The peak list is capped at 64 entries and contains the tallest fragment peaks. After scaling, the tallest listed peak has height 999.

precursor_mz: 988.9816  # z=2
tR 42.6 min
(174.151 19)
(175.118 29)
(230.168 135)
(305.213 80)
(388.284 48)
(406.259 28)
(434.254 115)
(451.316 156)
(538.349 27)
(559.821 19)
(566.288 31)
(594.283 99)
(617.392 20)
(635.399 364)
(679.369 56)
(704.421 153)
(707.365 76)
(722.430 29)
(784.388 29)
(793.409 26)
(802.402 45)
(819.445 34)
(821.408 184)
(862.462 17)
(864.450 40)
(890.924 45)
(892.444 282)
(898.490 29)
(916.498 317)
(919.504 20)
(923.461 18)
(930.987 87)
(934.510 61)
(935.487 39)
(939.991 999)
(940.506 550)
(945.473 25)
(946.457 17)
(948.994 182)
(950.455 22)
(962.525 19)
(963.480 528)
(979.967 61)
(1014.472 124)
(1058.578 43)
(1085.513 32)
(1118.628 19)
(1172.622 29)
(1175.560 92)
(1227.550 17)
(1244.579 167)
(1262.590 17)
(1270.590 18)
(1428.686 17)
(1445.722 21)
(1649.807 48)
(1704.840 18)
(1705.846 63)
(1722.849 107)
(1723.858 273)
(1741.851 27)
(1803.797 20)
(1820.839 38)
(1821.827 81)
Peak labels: y1 +K(+304.21) at 451.316, y2 +S at 538.349, y3 +P at 635.399, y4 +S(+79.97) at 802.402, y6 +PD at 1014.472, y7 +A at 1085.513, y9 +NA at 1270.590, b1 +(+304.21)-E at 434.254, b2 +C(+57.02) at 594.283, b3 +I at 707.365, b4 +N at 821.408, b5 +A at 892.444, b6 +A at 963.480, b8 +PD at 1175.560, y3-H2O at 617.392, y4-H3PO4 at 704.421, y4-H2O at 784.388, y5-H3PO4 at 819.445, y6-H3PO4 at 916.498, y8-H3PO4 at 1058.578, y9-H3PO4 at 1172.622, y11-H3PO4 at 1445.722, b6-H2O at 945.473, b6-NH3 at 946.457, b9-H3PO4 at 1244.579, a1 at 406.259, a2 at 566.288, a3 at 679.369, a4 at 793.409, a5 at 864.450, a6 at 935.487, p-H3PO4 2+ at 939.991, p-H2O 2+ at 979.967, whole tag at 305.213
Match: (+304.21)-EC(+57.02)INAAPDS(+79.97)PSK(+304.21) [very high, 99%]
Formula: C68[13C]14H136N17[15N]4O30PS; Error: -4.3 ppm; Bonds covered: 10 of 11; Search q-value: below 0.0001; Protein match: BRCA1-associated protein (BRAP, Q7Z569); Location: 109-120; Organism: Homo sapiens; Precursor neutral mass: 1975.949 Da; Residues the ladder does not order: P7-D8

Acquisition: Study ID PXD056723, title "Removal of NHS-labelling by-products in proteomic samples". Species listed for the study: Homo sapiens and Bos taurus. Conditions of this sample: strain: Expi293; material: cell line tryptic peptides; treatment: pooled quench conditions; extract: phosphopeptide enriched (Zr IMAC); pooled channels: Tris, hydroxylamine, methylamine quench. The peptides come from proteins digested with trypsin. The measurements used Orbitrap Ascend as the mass spectrometer and HCD for fragmentation.